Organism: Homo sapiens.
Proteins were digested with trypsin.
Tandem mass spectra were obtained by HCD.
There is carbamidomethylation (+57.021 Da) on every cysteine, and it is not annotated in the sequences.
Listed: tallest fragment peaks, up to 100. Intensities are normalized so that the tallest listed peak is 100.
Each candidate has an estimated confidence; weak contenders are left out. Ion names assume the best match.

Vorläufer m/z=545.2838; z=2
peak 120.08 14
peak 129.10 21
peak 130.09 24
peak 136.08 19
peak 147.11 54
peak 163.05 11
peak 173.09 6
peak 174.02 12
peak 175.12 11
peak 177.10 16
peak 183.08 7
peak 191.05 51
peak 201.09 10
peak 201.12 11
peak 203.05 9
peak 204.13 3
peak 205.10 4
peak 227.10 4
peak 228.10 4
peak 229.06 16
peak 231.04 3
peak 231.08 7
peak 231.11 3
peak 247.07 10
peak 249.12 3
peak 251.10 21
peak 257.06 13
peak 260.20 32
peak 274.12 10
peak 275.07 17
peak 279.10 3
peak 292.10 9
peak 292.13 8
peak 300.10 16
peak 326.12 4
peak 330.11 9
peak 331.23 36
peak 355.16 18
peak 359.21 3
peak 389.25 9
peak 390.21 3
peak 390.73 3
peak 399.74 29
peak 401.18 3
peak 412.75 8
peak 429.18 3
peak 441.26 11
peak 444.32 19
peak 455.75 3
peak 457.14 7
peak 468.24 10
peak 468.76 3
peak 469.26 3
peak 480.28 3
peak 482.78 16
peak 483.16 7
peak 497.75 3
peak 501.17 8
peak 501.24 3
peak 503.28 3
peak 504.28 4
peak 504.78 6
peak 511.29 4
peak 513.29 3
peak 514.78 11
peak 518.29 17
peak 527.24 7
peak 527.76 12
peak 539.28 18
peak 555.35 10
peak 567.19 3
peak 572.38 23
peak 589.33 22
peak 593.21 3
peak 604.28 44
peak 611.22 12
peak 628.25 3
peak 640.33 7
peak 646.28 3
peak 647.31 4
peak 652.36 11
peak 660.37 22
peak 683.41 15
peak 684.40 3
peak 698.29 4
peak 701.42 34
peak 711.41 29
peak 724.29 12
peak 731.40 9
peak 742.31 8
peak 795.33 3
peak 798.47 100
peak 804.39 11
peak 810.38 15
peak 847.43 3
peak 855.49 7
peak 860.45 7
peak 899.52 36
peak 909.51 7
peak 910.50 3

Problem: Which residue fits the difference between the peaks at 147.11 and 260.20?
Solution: A gap of 113.09 fits leucine or isoleucine (L/I), residue mass 113.08.

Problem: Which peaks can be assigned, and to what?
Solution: [(129.10, "y1-H2O"), (130.09, "y1-NH3"), (147.11, "y1"), (163.05, "a1"), (191.05, "b1"), (227.10, "int PE"), (228.10, "b2-CH4SO"), (260.20, "y2"), (292.10, "b2"), (331.23, "y3"), (355.16, "int PEQ"), (390.73, "y7-H2O++"), (399.74, "y7++"), (441.26, "y8-H2O++"), (444.32, "y4"), (468.24, "int PEQL"), (513.29, "precursor-CH4SO++"), (539.28, "int PEQLA"), (555.35, "y5-NH3"), (572.38, "y5"), (652.36, "int PEQLAI"), (683.41, "y6-H2O"), (701.42, "y6"), (742.31, "b6-NH3"), (798.47, "y7"), (899.52, "y8")]

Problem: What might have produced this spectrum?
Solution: [+43.0058]-M[+15.9949]TPEQLAIK (prob. 99%)

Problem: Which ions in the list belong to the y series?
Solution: y1, y2, y3, y4, y5, y6, y7 and y8.

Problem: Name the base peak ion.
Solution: m/z: 798.47 | Ion: y7 | Description: the last 7 residues (PEQLAIK), charge 1+

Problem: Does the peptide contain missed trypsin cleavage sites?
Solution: Zero.

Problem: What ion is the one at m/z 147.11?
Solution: The annotation at m/z 147.11 is y1, which stands for the last residue (K), charge 1+.